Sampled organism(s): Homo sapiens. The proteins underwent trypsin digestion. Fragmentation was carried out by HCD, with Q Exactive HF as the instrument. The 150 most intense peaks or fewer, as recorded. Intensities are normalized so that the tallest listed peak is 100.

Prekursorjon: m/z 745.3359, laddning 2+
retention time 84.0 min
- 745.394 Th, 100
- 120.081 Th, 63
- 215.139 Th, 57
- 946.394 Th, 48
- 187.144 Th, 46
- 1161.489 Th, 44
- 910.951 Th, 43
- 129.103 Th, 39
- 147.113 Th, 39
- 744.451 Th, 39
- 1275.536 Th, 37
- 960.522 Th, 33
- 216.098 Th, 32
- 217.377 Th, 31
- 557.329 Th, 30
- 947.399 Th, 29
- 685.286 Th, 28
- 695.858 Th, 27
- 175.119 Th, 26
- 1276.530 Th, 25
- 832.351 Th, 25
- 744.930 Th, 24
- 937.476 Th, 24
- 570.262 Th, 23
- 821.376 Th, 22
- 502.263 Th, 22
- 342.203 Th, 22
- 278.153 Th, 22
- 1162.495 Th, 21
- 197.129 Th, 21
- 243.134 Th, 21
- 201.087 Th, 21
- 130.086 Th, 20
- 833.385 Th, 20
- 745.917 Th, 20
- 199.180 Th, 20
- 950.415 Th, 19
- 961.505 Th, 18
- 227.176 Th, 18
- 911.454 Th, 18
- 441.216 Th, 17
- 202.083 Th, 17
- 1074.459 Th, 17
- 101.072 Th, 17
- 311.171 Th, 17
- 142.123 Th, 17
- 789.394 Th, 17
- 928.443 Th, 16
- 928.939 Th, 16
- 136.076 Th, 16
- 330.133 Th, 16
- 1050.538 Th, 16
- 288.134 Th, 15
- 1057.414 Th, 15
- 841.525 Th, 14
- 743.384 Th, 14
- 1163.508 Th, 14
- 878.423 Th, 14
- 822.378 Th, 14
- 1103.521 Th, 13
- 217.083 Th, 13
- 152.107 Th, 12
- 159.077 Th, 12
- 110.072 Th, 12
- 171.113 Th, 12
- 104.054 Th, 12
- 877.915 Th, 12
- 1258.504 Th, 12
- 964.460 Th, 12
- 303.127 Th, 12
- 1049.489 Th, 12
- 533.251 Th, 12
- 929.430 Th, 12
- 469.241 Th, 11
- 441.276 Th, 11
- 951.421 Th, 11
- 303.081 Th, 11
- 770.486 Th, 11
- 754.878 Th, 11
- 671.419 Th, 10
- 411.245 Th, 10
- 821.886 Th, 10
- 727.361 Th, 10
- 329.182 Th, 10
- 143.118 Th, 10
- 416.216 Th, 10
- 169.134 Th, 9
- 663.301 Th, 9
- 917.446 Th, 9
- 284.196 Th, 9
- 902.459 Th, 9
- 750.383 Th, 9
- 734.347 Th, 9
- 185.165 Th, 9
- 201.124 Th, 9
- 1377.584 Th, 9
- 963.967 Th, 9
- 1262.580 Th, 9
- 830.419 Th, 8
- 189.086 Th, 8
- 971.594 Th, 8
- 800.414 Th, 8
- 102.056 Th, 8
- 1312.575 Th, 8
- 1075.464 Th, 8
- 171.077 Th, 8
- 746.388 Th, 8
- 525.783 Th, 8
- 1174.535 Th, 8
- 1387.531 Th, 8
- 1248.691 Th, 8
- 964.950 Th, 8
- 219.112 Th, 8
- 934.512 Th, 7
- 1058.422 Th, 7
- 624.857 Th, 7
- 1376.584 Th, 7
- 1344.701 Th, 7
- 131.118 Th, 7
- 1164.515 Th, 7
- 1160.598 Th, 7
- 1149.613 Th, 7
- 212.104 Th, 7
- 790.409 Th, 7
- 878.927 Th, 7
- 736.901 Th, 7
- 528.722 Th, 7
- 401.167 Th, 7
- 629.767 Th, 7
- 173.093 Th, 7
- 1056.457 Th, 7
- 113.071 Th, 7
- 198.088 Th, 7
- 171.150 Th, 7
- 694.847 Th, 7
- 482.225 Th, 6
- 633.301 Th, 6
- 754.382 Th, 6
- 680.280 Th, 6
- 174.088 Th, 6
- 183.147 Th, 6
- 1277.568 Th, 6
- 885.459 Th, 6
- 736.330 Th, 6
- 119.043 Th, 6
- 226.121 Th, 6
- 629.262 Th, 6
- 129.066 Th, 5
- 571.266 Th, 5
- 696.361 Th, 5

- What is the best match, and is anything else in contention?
  LTNSQNFDEYMK
Conf.: 99%

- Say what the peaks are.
  101.072 imm(Q), 102.056 imm(E), 104.054 imm(M), 120.081 imm(F), 129.103 y1-H2O, 130.086 y1-NH3, 136.076 imm(Y), 147.113 y1, 187.144 a2, 197.129 b2-H2O, 215.139 b2, 278.153 y2, 311.171 b3-H2O, 329.182 b3, 416.216 b4, 441.216 y3, 528.722 y8-H2O++, 570.262 y4, 571.266 y4 iso1, 629.262 y10-H2O++, 629.767 y10-H2O++ iso1, 680.280 y11-NH3++, 685.286 y5, 736.330 p-H2O++, 832.351 y6, 946.394 y7, 947.399 y7 iso1, 1056.457 y8-H2O, 1074.459 y8, 1075.464 y8 iso1, 1161.489 y9, 1162.495 y9 iso1, 1163.508 y9 iso2, 1164.515 y9 iso3, 1258.504 y10-NH3, 1275.536 y10, 1276.530 y10 iso1, 1376.584 y11, 1377.584 y11 iso1

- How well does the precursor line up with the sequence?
  Taking 745.3350 as the calculated m/z, the error equals +1.2 ppm.

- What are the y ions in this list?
  y1, y2, y3, y4, y5, y6, y7, y8, y9, y10 and y11.

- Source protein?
  Fatty acid-binding protein, brain (FABP7, O15540), residues 11 to 22.

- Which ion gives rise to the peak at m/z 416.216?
  m/z: 416.216 | Ion: b4 | Description: the first 4 residues (LTNS), charge 1+